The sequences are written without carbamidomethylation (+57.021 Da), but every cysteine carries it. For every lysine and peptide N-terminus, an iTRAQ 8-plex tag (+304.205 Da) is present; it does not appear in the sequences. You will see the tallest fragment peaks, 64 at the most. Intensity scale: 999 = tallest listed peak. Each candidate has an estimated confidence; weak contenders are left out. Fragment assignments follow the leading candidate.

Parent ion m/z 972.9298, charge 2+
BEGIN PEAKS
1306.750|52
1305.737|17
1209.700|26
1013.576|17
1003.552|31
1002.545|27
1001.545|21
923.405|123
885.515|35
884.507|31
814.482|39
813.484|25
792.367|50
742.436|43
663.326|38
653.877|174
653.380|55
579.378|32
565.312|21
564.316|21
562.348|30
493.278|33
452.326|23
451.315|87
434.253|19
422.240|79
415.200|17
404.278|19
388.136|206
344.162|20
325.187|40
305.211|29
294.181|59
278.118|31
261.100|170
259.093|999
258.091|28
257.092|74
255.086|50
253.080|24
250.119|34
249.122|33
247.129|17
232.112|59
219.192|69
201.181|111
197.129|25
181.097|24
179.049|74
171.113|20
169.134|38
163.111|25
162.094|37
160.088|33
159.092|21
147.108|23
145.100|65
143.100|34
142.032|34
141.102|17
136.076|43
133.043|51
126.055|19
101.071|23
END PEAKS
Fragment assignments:
  179.049 y1
  278.118 y2
  434.253 b1
  663.326 b3
  792.367 b4
  923.405 b5
  133.043 imm(C(cam))
  305.211 tag ion
Peptide call: ENDEMPTCLLCVC, 0.60

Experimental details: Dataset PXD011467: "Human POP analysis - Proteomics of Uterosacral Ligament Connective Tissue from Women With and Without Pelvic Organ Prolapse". The sample originates from Homo sapiens. Sample conditions: material: uterosacral ligament connective tissue. The sample was digested using trypsin. Data acquired on Q Exactive.